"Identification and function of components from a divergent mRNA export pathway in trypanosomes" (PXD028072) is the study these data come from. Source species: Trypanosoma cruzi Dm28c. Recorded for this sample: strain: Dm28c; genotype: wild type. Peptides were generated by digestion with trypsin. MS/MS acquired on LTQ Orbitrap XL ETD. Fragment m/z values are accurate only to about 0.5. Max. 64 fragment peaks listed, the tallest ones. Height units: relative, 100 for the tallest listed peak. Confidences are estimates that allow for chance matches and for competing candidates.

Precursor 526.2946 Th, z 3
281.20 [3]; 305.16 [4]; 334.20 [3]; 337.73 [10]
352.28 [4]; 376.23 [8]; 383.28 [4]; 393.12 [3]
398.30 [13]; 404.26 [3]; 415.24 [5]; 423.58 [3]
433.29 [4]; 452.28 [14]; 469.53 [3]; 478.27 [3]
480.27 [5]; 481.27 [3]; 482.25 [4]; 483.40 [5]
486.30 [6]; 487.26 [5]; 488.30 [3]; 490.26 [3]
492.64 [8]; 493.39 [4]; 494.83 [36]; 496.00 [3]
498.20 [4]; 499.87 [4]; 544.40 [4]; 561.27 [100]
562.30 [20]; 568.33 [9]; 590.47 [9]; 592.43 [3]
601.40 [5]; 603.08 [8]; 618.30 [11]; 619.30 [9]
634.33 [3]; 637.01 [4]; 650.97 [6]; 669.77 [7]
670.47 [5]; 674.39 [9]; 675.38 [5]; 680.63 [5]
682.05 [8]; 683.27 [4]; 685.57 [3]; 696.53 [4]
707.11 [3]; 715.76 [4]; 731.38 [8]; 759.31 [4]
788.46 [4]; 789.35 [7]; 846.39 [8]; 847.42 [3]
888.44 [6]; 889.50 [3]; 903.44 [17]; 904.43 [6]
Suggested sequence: KVGIIGYGDIGQASAK - 99%
PTMs: none | Elemental formula: C70H117N19O22 | Error: -0.1 ppm | Cleavages seen: 8 of 15 | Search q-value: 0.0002
Annotated peaks:
281.20 [3] n/a; 305.16 [4] y3; 334.20 [3] n/a; 337.73 [10] y7++
352.28 [4] n/a; 376.23 [8] y4; 383.28 [4] n/a; 393.12 [3] n/a
398.30 [13] b4; 404.26 [3] n/a; 415.24 [5] n/a; 423.58 [3] n/a
433.29 [4] n/a; 452.28 [14] b9++; 469.53 [3] n/a; 478.27 [3] n/a
480.27 [5] n/a; 481.27 [3] n/a; 482.25 [4] n/a; 483.40 [5] n/a
486.30 [6] n/a; 487.26 [5] n/a; 488.30 [3] n/a; 490.26 [3] n/a
492.64 [8] n/a; 493.39 [4] n/a; 494.83 [36] n/a; 496.00 [3] n/a
498.20 [4] n/a; 499.87 [4] n/a; 544.40 [4] n/a; 561.27 [100] y6
562.30 [20] y6 isotope; 568.33 [9] b6; 590.47 [9] y12++; 592.43 [3] n/a
601.40 [5] n/a; 603.08 [8] n/a; 618.30 [11] n/a; 619.30 [9] n/a
634.33 [3] n/a; 637.01 [4] n/a; 650.97 [6] n/a; 669.77 [7] n/a
670.47 [5] n/a; 674.39 [9] y7; 675.38 [5] n/a; 680.63 [5] n/a
682.05 [8] n/a; 683.27 [4] n/a; 685.57 [3] n/a; 696.53 [4] n/a
707.11 [3] n/a; 715.76 [4] n/a; 731.38 [8] b7; 759.31 [4] n/a
788.46 [4] b8; 789.35 [7] y8; 846.39 [8] y9; 847.42 [3] y9 isotope
888.44 [6] n/a; 889.50 [3] n/a; 903.44 [17] b9; 904.43 [6] b9 isotope